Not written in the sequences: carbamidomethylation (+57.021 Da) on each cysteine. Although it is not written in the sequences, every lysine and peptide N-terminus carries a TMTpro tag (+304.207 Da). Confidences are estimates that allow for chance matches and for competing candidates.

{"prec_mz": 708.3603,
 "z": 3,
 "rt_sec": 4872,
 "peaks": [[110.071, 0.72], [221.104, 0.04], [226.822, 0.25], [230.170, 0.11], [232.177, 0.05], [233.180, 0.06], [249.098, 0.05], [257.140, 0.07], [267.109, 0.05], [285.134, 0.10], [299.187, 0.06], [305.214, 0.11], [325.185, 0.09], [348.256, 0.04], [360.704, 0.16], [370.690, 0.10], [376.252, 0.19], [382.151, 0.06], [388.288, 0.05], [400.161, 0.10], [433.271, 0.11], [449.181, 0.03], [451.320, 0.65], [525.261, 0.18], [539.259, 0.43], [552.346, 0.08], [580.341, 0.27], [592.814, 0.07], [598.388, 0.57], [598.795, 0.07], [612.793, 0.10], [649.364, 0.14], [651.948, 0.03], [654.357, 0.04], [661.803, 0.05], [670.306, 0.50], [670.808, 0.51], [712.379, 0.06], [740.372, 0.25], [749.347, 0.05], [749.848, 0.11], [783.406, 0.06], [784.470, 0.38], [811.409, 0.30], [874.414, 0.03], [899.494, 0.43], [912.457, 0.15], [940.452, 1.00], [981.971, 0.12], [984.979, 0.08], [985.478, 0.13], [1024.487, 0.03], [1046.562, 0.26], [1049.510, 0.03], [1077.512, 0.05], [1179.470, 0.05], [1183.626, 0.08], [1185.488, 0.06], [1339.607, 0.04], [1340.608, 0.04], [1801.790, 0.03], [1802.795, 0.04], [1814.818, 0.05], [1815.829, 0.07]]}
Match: AGFCAEHFDWFK
Est. probability: 99%
Chemical formula: C88[13C]14H141N19[15N]4O24S | Monoisotopic mass: 2122.0592 Da | Precursor mass error: -0.0 ppm | Cleavages seen: 11 of 11 | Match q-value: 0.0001 | Taxon: Bdellovibrio bacteriovorus | Order taken from the database: none
Assigned peaks: 110.071: H immonium | 249.098: EH-H2O internal | 257.140: HF-CO internal | 267.109: EH internal | 285.134: HF internal | 305.214: whole tag | 348.256: a1 | 376.252: b1 | 400.161: HFD internal | 433.271: b2 | 449.181: FDW internal | 451.320: y1 | 539.259: b7(2+) | 552.346: a3 | 580.341: b3 | 598.388: y2 | 612.793: b8(2+) | 670.306: b9(2+) | 670.808: b9(2+) isotope | 712.379: a4 | 740.372: b4 | 784.470: y3 | 811.409: b5 | 874.414: y11(2+) | 899.494: y4 | 912.457: a6 | 940.452: b6 | 1046.562: y5 | 1049.510: a7 | 1077.512: b7 | 1183.626: y6 | 1339.607: b9 | 1340.608: b9 isotope

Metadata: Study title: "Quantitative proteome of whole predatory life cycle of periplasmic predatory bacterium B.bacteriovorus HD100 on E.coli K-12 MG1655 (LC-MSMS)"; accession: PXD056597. The material is from Bdellovibrio bacteriovorus HD100. Sample details: strain: HD100 and K-12 MG1655; material: cell pellet; genotype: wild type; medium: Ca/HEPES buffer. Enzyme: trypsin. Mass spectrometer used: Orbitrap Fusion Lumos.